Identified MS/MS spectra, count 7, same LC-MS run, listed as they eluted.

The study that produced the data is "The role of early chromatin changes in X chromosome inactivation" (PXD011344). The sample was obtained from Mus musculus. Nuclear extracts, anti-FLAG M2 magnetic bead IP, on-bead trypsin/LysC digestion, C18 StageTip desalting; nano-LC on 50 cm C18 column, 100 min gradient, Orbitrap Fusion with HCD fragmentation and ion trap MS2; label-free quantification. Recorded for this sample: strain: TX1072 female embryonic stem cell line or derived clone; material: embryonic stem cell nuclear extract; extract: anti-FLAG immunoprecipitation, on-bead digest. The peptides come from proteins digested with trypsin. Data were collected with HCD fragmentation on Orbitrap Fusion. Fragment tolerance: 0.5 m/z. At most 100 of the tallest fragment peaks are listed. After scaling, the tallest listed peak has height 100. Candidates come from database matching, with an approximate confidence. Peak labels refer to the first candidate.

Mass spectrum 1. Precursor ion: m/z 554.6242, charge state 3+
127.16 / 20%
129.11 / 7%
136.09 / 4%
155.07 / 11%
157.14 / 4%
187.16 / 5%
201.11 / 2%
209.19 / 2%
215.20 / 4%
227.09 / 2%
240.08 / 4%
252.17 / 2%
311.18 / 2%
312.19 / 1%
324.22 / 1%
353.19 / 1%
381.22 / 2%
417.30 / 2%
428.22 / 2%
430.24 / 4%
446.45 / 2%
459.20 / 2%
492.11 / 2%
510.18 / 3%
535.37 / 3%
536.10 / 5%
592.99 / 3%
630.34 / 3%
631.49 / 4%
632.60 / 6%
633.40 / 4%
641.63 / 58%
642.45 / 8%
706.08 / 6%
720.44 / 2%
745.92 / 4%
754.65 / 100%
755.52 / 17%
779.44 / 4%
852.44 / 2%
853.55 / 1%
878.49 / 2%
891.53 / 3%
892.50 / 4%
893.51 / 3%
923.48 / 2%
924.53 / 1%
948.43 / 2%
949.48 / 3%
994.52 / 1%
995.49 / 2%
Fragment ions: 127.16 -> a2 | 155.07 -> b2 | 157.14 -> y1-H2O | 252.17 -> b3 | 381.22 -> b4 | 430.24 -> y4 | 592.99 -> y11^2 | 630.34 -> y6 | 641.63 -> y12^2 | 706.08 -> y13^2 | 754.65 -> y14^2
Peptide matches:
1. GPPEPPVRSDSLPASR	90%

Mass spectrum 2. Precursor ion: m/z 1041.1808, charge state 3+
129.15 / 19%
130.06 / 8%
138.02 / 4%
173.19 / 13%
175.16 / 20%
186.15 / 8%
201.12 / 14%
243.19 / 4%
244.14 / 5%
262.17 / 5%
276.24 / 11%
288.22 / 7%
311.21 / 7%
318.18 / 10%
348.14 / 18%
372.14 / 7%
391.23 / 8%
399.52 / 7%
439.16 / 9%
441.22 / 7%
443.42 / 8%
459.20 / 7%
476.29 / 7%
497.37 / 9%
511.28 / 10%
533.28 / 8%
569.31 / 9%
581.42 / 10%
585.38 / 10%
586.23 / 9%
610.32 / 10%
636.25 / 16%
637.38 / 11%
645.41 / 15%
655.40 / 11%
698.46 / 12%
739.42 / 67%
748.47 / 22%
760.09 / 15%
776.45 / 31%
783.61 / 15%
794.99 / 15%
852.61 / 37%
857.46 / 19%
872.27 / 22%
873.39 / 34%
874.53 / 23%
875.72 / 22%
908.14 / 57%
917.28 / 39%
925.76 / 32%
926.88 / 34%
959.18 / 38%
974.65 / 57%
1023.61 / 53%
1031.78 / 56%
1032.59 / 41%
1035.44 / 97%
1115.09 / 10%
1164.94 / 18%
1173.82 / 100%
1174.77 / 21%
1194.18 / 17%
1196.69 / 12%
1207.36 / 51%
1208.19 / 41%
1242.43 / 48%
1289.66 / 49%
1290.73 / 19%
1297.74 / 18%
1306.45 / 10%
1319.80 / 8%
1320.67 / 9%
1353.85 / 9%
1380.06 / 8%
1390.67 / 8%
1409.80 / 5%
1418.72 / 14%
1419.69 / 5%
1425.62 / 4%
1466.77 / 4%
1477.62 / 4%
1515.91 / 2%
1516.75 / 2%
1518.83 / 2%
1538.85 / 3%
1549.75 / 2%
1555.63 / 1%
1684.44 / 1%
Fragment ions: 129.15 -> y1-H2O | 173.19 -> a2 | 201.12 -> b2 | 243.19 -> y2-H2O | 244.14 -> y2-NH3 | 318.18 -> y3 | 348.14 -> b3 | 372.14 -> y4-NH3 | 459.20 -> y5-NH3 | 476.29 -> y5 | 511.28 -> b4 | 533.28 -> y6 | 636.25 -> y7 | 645.41 -> y14^2 | 748.47 -> a6 | 760.09 -> b13^2 | 776.45 -> b6 | 852.61 -> b15^2 | 857.46 -> y18-H2O^2 | 873.39 -> b7 | 874.53 -> b7 isotope | 908.14 -> b16-H2O^2 | 917.28 -> b16^2 | 925.76 -> y27^3 | 974.65 -> y28^3 | 1031.78 -> y21^2 | 1035.44 -> parent-H2O^3 | 1115.09 -> b20^2 | 1173.82 -> y24^2 | 1194.18 -> b22^2 | 1196.69 -> b10 | 1242.43 -> y25^2 | 1289.66 -> y14 | 1290.73 -> y14 isotope | 1306.45 -> y26^2 | 1390.67 -> b12 | 1418.72 -> y15 | 1419.69 -> y15 isotope | 1518.83 -> b13
Peptide matches:
1. SIFYQHPVSHGHQGKEPLSVSAVCGSAGNK	99%

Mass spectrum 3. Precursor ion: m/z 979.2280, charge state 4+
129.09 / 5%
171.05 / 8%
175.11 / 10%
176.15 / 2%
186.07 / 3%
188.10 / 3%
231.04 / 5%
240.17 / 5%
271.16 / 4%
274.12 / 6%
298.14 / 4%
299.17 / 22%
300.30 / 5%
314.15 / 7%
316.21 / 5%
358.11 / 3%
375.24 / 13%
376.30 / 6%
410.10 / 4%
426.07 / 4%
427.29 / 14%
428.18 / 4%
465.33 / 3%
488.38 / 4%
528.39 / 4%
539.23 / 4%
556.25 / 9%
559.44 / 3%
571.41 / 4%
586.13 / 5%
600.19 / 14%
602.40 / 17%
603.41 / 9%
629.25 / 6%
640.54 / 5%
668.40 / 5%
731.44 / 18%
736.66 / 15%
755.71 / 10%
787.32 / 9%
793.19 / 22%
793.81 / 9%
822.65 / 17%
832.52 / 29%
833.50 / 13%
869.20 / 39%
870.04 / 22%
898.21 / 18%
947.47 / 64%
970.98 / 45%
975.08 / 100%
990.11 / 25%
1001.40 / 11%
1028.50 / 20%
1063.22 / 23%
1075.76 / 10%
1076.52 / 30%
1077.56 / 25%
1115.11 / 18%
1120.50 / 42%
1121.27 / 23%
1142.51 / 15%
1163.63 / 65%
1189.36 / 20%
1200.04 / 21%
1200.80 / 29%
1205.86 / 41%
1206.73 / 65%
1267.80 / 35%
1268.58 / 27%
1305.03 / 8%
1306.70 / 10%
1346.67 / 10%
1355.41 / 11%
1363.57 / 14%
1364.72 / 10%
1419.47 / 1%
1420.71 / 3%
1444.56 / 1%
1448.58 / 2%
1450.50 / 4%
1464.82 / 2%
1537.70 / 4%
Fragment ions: 171.05 -> b2 | 175.11 -> y1 | 188.10 -> y3^2 | 271.16 -> a3 | 274.12 -> y2 | 299.17 -> b3 | 358.11 -> y3-NH3 | 375.24 -> y3 | 410.10 -> b4-NH3 | 427.29 -> b4 | 428.18 -> b4 isotope | 488.38 -> y4 | 556.25 -> b5 | 602.40 -> y5 | 731.44 -> y6 | 755.71 -> b14^2 | 832.52 -> y7 or b16^2 | 947.47 -> y8 | 975.08 -> parent-H2O^4 | 990.11 -> b28^3 | 1028.50 -> b29^3 | 1063.22 -> y29^3 | 1076.52 -> y9 | 1077.56 -> y9 isotope | 1120.50 -> y31^3 | 1163.63 -> y32^3 | 1205.86 -> y33^3 | 1306.70 -> y24-H2O^2 | 1363.57 -> b13-H2O | 1364.72 -> b13-H2O isotope
Peptide matches:
1. IGQQEGDAISERPKPGEKVEELSSGTDEDTENLTVR	99%

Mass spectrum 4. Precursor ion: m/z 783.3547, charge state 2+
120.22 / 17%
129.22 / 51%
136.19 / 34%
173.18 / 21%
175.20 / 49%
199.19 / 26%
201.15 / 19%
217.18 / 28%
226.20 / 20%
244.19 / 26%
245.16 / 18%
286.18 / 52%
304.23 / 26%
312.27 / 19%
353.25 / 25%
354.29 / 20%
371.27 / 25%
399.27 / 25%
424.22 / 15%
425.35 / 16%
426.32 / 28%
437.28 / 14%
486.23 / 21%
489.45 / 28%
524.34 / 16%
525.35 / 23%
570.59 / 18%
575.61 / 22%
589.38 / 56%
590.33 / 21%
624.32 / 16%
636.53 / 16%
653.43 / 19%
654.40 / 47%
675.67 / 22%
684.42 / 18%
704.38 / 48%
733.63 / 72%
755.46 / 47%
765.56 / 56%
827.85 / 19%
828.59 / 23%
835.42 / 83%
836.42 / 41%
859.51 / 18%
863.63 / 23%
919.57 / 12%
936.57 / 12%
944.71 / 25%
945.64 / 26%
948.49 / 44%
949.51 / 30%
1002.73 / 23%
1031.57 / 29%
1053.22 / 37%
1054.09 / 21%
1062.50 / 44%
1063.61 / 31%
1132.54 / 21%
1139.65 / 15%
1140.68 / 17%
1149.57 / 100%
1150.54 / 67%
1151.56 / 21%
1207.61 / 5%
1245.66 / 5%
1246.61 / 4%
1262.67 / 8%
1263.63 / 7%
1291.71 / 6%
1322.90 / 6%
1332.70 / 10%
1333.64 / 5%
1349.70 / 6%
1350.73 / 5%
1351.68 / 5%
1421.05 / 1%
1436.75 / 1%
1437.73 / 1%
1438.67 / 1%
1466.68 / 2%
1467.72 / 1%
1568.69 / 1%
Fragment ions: 136.19 -> imm. Y | 175.20 -> y1 | 199.19 -> b2-H2O | 217.18 -> b2 | 286.18 -> b3-H2O | 304.23 -> b3 | 312.27 -> y2 | 399.27 -> b4-H2O | 426.32 -> y3 | 486.23 -> b5-H2O | 575.61 -> y9^2 | 589.38 -> y4 | 590.33 -> y4 isotope | 675.67 -> y11^2 | 704.38 -> y5 | 835.42 -> y6 | 836.42 -> y6 isotope | 948.49 -> y7 | 949.51 -> y7 isotope | 1062.50 -> y8 | 1063.61 -> y8 isotope | 1132.54 -> y9-NH3 | 1140.68 -> b10 | 1149.57 -> y9 | 1150.54 -> y9 isotope | 1245.66 -> y10-NH3 | 1246.61 -> y10-NH3 isotope | 1262.67 -> y10 | 1263.63 -> y10 isotope | 1332.70 -> y11-NH3 | 1333.64 -> y11-NH3 isotope | 1349.70 -> y11 | 1350.73 -> y11 isotope | 1436.75 -> y12
Peptide matches:
1. ESSISNLMDYNHR	99%

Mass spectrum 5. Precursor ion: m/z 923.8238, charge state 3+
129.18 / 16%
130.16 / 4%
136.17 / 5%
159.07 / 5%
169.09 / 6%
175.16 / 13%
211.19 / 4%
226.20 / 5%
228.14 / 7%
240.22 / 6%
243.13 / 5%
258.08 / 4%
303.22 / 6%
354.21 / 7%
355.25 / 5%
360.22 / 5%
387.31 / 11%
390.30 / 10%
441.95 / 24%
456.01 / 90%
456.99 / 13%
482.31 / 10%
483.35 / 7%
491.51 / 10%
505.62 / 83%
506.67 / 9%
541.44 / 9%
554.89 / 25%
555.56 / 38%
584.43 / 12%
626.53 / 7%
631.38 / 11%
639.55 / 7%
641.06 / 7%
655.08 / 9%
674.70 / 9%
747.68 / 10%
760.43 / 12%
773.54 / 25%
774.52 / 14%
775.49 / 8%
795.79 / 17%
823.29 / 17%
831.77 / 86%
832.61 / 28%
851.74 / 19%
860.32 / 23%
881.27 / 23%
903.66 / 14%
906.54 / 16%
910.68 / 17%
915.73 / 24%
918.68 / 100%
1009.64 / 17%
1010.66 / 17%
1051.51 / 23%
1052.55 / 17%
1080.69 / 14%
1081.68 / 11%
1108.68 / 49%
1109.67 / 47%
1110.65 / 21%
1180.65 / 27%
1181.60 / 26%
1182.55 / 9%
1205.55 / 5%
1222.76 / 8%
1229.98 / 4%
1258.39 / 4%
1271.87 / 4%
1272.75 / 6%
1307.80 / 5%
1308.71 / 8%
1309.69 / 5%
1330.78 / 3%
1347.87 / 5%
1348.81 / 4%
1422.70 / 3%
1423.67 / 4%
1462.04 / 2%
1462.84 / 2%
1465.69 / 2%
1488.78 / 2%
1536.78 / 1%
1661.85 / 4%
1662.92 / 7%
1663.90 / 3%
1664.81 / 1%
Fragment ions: 136.17 -> imm. Y | 159.07 -> imm. W | 175.16 -> y1 | 211.19 -> b2-NH3 | 228.14 -> b2 | 303.22 -> y2 | 387.31 -> b6^2 | 390.30 -> y3 | 456.01 -> b7^2 | 505.62 -> b8^2 | 554.89 -> b9^2 or y14^3 | 626.53 -> b5 | 631.38 -> y5 | 655.08 -> y10^2 | 674.70 -> b12^2 | 747.68 -> y12^2 | 760.43 -> y6 | 773.54 -> b6 | 774.52 -> b6 isotope | 795.79 -> b14^2 | 823.29 -> b21^3 or y14-NH3^2 | 831.77 -> y14^2 | 860.32 -> b15^2 | 881.27 -> y15^2 | 906.54 -> y7-NH3 | 910.68 -> b7 | 1009.64 -> b8 | 1051.51 -> y8 | 1052.55 -> y8 isotope | 1080.69 -> a9 | 1108.68 -> b9 | 1180.65 -> y9 | 1271.87 -> y21^2 | 1308.71 -> y10 | 1309.69 -> y10 isotope | 1330.78 -> b12-NH3 | 1347.87 -> b12 | 1348.81 -> b12 isotope | 1422.70 -> y11 | 1661.85 -> y14
Peptide matches:
1. ARVIWFHVVPAANKEQYEQLSQR	99%

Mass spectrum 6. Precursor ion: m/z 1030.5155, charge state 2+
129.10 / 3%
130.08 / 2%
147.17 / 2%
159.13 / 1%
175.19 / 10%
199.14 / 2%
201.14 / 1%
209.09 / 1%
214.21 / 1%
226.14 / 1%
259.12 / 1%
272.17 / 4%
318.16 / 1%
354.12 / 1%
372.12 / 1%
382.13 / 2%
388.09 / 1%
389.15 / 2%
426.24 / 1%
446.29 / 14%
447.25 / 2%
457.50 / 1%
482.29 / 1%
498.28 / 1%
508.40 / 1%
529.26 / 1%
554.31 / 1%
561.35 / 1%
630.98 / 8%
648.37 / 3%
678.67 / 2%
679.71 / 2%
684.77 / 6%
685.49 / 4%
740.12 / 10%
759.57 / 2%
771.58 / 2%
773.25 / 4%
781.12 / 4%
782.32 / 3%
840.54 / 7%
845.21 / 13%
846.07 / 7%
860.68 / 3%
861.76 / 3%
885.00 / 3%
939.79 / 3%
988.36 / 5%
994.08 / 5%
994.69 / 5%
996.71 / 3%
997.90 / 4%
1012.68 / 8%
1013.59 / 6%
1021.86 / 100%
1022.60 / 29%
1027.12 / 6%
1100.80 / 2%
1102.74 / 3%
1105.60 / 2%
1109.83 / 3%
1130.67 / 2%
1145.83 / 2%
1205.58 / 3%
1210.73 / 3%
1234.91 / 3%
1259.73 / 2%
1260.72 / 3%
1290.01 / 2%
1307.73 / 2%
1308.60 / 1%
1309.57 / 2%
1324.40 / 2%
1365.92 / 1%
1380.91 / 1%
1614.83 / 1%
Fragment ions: 175.19 -> y1 | 446.29 -> y4 | 447.25 -> y4 isotope | 630.98 -> y11^2 | 648.37 -> y6 | 685.49 -> b6 | 759.57 -> y7-H2O | 781.12 -> y14^2 | 845.21 -> y15^2 | 1021.86 -> parent-H2O^2 | 1130.67 -> y10-NH3 | 1260.72 -> y11
Peptide matches:
1. QLEEANDLLRTESDTAVR	90%

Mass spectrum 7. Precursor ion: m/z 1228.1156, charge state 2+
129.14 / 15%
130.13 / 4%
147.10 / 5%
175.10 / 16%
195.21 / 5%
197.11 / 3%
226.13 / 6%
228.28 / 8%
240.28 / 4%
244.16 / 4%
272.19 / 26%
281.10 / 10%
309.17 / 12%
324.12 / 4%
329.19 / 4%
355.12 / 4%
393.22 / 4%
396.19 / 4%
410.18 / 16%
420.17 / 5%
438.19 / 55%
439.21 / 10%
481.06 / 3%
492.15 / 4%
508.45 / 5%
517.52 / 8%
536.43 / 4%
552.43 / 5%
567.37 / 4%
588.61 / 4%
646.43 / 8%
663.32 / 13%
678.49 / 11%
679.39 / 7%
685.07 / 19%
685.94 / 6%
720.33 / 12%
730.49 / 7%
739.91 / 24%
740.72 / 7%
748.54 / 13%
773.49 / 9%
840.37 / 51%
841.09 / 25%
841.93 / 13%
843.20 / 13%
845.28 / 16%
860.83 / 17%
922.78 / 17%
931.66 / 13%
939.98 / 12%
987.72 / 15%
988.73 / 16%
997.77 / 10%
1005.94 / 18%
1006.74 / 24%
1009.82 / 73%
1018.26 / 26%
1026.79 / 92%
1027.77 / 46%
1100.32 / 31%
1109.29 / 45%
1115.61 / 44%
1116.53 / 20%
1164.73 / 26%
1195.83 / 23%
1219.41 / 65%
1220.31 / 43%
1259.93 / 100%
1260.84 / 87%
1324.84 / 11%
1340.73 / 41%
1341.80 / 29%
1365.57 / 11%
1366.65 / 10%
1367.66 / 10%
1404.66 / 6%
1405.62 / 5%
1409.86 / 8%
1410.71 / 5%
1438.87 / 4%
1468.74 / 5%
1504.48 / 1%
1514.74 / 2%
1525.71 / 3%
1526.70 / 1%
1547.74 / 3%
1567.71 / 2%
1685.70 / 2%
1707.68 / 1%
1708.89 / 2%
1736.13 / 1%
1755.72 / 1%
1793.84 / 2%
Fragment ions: 129.14 -> y1-H2O | 147.10 -> y1 | 281.10 -> a4 | 309.17 -> b4 | 410.18 -> a5 | 420.17 -> b5-H2O | 438.19 -> b5 | 439.21 -> b5 isotope | 517.52 -> y4 | 663.32 -> b7 | 720.33 -> b8 | 987.72 -> b11 | 1009.82 -> y18^2 | 1115.61 -> b12 | 1116.53 -> b12 isotope | 1219.41 -> parent-H2O^2 | 1340.73 -> y11 | 1341.80 -> y11 isotope | 1438.87 -> b15 | 1468.74 -> y12 | 1525.71 -> y13 | 1526.70 -> y13 isotope | 1567.71 -> b16
Peptide matches:
1. GGGHEPQGPLGQPPEEELERLTK	99%